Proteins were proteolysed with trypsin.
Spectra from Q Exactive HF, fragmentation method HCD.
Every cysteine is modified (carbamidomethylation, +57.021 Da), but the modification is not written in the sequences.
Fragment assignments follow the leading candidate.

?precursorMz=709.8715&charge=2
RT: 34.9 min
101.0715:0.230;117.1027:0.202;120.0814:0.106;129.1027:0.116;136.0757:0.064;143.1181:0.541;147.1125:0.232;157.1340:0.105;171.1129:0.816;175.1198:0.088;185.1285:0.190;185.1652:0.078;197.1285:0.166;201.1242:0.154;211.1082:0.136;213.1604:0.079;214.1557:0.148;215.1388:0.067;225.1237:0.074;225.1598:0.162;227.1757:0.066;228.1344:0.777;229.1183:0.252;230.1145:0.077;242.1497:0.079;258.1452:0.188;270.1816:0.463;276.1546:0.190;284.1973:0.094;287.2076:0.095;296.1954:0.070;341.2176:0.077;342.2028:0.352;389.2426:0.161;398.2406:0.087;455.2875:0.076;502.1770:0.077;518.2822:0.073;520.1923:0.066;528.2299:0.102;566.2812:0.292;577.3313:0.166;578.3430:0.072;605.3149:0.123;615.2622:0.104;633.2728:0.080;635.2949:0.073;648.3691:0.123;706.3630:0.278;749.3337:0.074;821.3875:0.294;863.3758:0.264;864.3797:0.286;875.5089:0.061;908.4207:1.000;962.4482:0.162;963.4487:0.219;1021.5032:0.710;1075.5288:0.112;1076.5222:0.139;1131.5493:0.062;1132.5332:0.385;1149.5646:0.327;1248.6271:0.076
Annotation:
* 147.11 = y1 +K
* 276.15 = y2 +E
* 389.24 = y3 +I
* 518.28 = y4 +E
* 605.31 = y5 +S
* 706.36 = y6 +T
* 821.39 = y7 +D
* 908.42 = y8 +S
* 1021.50 = y9 +L
* 1149.56 = y10 +Q
* 1248.63 = y11 +V
* 171.11 = b2 +GL
* 270.18 = b3 +V
* 398.24 = b4 +Q
* 129.10 = y1-H2O
* 258.15 = y2-H2O
* 1131.55 = y10-H2O
* 1132.53 = y10-NH3
* 566.28 = y10-H2O 2+
* 143.12 = a2
* 185.17 = int. LV-CO
* 201.12 = int. LS
* 213.16 = int. LV
* 214.16 = int. QL-CO
* 228.13 = int. VQ
* 242.15 = int. QL
* 341.22 = int. LVQ
* 101.07 = imm. Q
Peptide call: GLVQLSDTSEIEK (confidence 0.99)
PTMs: none | Chemical formula: C60H103N15O24 | Theoretical neutral mass: 1417.7300 Da | Matched intensity: 63% | Bonds covered: 11 of 12 | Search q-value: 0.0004